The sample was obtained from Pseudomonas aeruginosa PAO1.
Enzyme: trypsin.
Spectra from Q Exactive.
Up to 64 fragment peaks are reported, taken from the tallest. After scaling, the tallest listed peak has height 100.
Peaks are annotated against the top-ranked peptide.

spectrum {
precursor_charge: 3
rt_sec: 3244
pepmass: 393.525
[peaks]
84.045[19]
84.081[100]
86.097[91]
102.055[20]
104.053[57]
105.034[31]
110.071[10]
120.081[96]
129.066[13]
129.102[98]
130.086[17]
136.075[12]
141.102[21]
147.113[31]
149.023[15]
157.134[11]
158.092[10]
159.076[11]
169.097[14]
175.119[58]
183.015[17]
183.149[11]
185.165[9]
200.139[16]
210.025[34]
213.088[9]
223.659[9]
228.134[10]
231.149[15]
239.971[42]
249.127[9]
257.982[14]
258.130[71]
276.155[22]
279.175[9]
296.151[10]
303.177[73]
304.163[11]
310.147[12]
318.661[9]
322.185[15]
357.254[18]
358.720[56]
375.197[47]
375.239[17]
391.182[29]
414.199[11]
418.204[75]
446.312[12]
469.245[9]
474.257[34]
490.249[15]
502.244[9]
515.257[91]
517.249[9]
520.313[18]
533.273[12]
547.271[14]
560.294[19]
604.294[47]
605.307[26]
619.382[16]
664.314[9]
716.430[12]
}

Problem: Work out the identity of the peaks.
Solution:
175.119: y1 +R
303.177: y3 +GA
418.204: y4 +D
515.257: y5 +P
258.130: y5++
517.249: b5
664.314: b6 +F
158.092: y1-NH3
249.127: y5-H2O++
84.045: immonium E-H2O
84.081: immonium K-NH3
102.055: immonium E
104.053: immonium M
120.081: immonium F

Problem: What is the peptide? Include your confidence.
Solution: MKAGEFPDGAR
Confidence: 99%
Apparently also in the isolation window: KVFVTGGVDEK, charge 3, m/z 393.55; its peaks: y1 147.113, y2 276.155, b3 375.239, y3 391.182, y4 490.249, y5 547.271, y6 604.294